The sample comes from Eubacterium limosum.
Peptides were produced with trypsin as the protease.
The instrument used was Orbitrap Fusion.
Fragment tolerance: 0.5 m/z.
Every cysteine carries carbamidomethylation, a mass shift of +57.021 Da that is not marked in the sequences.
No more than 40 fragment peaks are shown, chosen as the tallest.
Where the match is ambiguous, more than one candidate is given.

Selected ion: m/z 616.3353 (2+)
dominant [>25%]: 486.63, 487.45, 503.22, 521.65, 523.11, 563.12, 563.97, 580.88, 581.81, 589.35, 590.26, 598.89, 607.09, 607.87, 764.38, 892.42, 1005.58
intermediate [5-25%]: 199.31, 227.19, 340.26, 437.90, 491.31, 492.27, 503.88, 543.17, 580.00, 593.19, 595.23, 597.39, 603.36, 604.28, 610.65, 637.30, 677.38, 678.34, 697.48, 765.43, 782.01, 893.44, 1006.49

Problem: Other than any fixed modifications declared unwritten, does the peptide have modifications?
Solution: No, none.

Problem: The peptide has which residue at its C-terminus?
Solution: Arginine, i.e. R.

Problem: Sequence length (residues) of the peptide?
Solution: It has 11 residues.

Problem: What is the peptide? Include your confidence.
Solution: LLIQSSVNSDR, 99%

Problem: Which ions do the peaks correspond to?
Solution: {"491.31": "y4", "677.38": "y6", "764.38": "y7", "892.42": "y8", "1005.58": "y9", "503.22": "y9²⁺", "227.19": "b2", "340.26": "b3", "437.90": "y8-H2O²⁺", "199.31": "a2", "607.09": "precursor-H2O²⁺", "765.43": "y7+i", "893.44": "y8+i", "1006.49": "y9+i"}

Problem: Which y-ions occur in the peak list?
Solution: y4, y6, y7, y8 and y9.

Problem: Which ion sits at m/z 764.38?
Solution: The peak at m/z 764.38 is assigned to y7, which represents the last 7 residues (SSVNSDR), charge 1+.

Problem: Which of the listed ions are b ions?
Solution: b2 and b3.

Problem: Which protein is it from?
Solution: TrkH family potassium uptake protein (PTZ04_08090, A0ABT5UP62), residues 118 to 128 (not unique: other genes encoding it, 2).